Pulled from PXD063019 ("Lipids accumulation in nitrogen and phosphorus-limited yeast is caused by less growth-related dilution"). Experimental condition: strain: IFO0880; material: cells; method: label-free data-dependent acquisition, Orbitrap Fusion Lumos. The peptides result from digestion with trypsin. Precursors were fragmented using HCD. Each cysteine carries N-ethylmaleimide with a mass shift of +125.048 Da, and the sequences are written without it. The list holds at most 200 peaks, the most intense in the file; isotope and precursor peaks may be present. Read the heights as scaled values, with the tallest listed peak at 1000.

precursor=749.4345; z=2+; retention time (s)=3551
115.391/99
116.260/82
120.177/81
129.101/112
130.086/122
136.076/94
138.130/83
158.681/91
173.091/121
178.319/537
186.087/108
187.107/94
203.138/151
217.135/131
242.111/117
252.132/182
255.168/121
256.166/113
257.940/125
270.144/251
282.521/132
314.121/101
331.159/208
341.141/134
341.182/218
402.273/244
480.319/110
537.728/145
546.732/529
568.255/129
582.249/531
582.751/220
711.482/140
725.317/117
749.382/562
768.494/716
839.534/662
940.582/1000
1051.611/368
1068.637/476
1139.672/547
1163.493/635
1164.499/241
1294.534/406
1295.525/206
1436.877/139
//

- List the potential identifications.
  VSTAAQTAGPLVAAIK (high, 99%)

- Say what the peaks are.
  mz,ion
129.101,y(1)-H2O
130.086,y(1)-NH3
173.091,internal-TA
187.107,b(2)
256.166,internal-AAI
270.144,b(3)-H2O
331.159,internal-STAA
341.182,b(4)-H2O
402.273,y(4)
711.482,y(7)
768.494,y(8)
839.534,y(9)
940.582,y(10)
1051.611,y(11)-NH3
1068.637,y(11)
1139.672,y(12)

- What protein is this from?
  Elongation factor 3 (RHTO0S_07e00760g, A0A061AZA9, Rhodotorula toruloides), residues 363 to 378 (other genes whose proteins hold it: 1).

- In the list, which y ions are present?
  y4, y7, y8, y9, y10, y11 and y12.

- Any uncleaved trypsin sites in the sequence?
  No site was missed.